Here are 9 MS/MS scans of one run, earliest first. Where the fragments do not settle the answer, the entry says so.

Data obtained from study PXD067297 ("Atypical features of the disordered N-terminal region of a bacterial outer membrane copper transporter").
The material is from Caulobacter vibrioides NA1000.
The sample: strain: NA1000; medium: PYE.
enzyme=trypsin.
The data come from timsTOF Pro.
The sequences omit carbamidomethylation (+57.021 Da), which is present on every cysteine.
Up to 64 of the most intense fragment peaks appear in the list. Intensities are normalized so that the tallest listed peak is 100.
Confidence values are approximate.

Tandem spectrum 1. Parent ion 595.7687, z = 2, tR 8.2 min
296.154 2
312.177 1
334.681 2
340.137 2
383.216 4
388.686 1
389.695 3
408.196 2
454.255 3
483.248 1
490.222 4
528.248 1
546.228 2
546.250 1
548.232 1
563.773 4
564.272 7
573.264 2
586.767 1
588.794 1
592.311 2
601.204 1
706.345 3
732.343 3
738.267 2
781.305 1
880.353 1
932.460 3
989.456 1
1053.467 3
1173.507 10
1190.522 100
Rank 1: HGYTSVM[Oxidation]SHR - good
Chemical formula: C49H75N17O16S; Share of listed intensity explained: 14%
Peaks accounted for: 312.177 y2; 340.137 b3-H2O; 408.196 y7-H2O²⁺; 490.222 y8-NH3²⁺; 546.228 b5; 563.773 precursor-CH4SO²⁺; 586.767 precursor-H2O²⁺; 732.343 y6; 932.460 y8-CH4SO; 1053.467 y9

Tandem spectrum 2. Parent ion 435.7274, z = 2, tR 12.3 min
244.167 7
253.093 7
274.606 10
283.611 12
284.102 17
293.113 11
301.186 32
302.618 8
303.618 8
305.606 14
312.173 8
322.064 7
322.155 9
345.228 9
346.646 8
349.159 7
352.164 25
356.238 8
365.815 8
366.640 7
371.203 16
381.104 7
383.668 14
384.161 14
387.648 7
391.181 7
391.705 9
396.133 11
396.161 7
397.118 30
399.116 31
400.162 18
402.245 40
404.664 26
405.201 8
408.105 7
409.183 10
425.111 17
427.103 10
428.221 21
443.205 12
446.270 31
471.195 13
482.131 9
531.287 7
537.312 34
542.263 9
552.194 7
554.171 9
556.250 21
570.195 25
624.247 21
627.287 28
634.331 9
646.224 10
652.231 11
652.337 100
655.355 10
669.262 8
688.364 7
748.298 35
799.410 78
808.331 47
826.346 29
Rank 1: AFDHVGPK - firm
Chemical formula: C40H59N11O11; Share of listed intensity explained: 31%
Peaks accounted for: 244.167 y2; 301.186 y3; 400.162 internal FDH; 409.183 internal DHVG; 443.205 a4; 471.195 b4; 537.312 y5; 627.287 b6; 634.331 y6-H2O; 652.337 y6; 799.410 y7

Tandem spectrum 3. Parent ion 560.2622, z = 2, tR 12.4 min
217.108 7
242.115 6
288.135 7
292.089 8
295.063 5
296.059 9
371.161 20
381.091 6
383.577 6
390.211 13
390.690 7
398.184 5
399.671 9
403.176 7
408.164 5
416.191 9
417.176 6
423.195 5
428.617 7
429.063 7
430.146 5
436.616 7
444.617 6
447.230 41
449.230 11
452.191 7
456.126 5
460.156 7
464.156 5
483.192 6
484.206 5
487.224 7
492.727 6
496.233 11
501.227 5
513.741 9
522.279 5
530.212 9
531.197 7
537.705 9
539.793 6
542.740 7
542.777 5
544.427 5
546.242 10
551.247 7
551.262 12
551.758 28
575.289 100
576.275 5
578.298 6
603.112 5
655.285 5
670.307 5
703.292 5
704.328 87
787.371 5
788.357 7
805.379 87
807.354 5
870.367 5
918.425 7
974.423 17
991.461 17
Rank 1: GAWTEQGGSAR - firm
Chemical formula: C46H70N16O17; Share of listed intensity explained: 56%
Peaks accounted for: 288.135 internal WT; 390.211 y4; 398.184 b4-H2O; 416.191 b4; 417.176 internal WTE; 447.230 y5; 487.224 y9-H2O²⁺; 496.233 y9²⁺; 551.262 precursor-H2O²⁺; 575.289 y6; 655.285 b6-H2O; 704.328 y7; 787.371 y8-H2O; 788.357 y8-NH3; 805.379 y8; 974.423 y9-NH3; 991.461 y9

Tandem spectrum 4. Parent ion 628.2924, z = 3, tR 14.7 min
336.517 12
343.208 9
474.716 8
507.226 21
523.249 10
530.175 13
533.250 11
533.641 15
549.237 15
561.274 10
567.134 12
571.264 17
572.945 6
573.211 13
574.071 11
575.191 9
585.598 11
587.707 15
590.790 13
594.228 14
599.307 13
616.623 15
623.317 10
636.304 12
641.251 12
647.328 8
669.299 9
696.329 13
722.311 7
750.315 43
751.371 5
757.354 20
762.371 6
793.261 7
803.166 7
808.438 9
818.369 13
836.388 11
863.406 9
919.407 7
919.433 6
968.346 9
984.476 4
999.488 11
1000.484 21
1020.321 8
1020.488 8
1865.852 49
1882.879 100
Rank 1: RDGYGSNLTTGAEHYNK - good
Chemical formula: C79H119N25O29; Share of listed intensity explained: 18%
Peaks accounted for: 533.250 b10²⁺; 549.237 b5; 561.274 y4; 696.329 y13²⁺; 750.315 b7; 818.369 y7; 863.406 b8; 919.433 y8; 1020.488 y9

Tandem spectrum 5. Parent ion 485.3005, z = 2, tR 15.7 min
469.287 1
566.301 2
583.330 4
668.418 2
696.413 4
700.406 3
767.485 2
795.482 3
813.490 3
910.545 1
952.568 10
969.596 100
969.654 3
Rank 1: RLGAANIVR - good
Chemical formula: C41H76N16O11; Share of listed intensity explained: 89%
Peaks accounted for: 469.287 b5; 566.301 b6-NH3; 583.330 b6; 668.418 a7; 696.413 b7; 700.406 y7; 767.485 a8; 795.482 b8; 813.490 y8; 969.596 precursor

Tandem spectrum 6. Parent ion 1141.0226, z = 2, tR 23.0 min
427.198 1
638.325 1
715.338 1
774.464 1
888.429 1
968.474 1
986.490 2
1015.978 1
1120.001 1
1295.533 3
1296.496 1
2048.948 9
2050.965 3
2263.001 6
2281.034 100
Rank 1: TMPTANVATVGGDQSSDTAGGTSR - tentative
Peaks accounted for: 715.338 b7; 968.474 b10-H2O; 986.490 b10; 1015.978 y22-H2O²⁺; 1295.533 y14; 2048.948 y22; 2281.034 precursor

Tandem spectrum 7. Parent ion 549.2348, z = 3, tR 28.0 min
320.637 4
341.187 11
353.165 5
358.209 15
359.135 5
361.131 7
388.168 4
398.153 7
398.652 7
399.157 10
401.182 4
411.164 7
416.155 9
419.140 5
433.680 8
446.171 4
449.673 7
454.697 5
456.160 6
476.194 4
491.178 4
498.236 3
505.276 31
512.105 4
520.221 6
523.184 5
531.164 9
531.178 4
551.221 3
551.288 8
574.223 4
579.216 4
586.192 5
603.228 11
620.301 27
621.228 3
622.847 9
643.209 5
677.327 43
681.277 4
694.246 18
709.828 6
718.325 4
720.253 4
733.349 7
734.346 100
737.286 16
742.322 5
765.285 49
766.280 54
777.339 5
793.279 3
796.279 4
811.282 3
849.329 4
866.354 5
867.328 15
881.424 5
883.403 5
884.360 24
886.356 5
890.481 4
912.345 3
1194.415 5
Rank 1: YDHYDAFGGDFNPK - firm
Chemical formula: C76H96N18O24; Share of listed intensity explained: 55%
Peaks accounted for: 341.187 y3-NH3; 358.209 y3; 388.168 a3; 398.153 b3-H2O; 416.155 b3; 476.194 b8-H2O²⁺; 505.276 y4; 551.221 a4; 579.216 b4; 620.301 y5; 677.327 y6; 694.246 b5; 734.346 y7; 737.286 a6; 765.285 b6; 881.424 y8; 884.360 a7; 912.345 b7

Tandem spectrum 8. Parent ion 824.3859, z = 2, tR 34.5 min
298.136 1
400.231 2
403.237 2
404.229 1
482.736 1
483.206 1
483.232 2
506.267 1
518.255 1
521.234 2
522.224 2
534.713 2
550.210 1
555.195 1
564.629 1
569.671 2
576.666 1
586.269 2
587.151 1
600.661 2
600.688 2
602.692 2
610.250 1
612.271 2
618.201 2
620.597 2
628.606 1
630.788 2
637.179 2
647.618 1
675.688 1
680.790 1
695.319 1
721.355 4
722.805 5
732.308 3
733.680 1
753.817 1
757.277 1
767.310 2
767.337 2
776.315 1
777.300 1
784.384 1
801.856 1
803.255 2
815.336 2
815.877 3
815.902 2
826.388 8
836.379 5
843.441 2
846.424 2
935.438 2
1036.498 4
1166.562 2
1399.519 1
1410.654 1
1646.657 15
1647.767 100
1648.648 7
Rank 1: [Gln->pyro-Glu]-QKGWETVDLSGGMEK - good
Chemical formula: C71H110N18O25S; Share of listed intensity explained: 55%
Peaks accounted for: 483.232 b4; 521.234 y5; 612.271 b5; 695.319 b6-H2O; 721.355 y7; 815.877 precursor-NH3²⁺; 836.379 y8; 935.438 y9; 1036.498 y10; 1166.562 b11-H2O; 1647.767 precursor

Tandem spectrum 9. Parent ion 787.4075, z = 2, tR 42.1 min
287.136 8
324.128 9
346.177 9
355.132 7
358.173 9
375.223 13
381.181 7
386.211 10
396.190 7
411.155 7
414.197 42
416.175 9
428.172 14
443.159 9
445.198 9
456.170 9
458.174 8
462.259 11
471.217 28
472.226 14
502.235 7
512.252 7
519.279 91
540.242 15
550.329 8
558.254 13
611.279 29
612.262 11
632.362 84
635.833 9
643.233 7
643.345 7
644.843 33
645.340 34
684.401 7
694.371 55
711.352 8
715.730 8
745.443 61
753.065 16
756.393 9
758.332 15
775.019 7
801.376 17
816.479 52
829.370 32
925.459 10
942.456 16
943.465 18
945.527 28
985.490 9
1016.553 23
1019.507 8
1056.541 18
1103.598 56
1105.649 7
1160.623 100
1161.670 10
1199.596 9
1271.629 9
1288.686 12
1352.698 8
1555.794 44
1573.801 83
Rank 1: ADVQGSAEAIIGSLDK - firm
Chemical formula: C66H112N18O26; Share of listed intensity explained: 75%
Peaks accounted for: 375.223 y3; 396.190 b4-H2O; 414.197 b4; 462.259 y4; 471.217 b5; 519.279 y5; 540.242 b6-H2O; 558.254 b6; 611.279 b7-H2O; 612.262 b7-NH3; 632.362 y6; 635.833 y13-H2O²⁺; 644.843 y13²⁺; 645.340 y13²⁺+i; 694.371 y14²⁺; 745.443 y7; 758.332 b8; 801.376 a9; 816.479 y8; 829.370 b9; 942.456 b10; 943.465 b10+i; 945.527 y9; 1016.553 y10; 1103.598 y11; 1160.623 y12; 1199.596 b13; 1271.629 y13-NH3; 1288.686 y13; 1573.801 precursor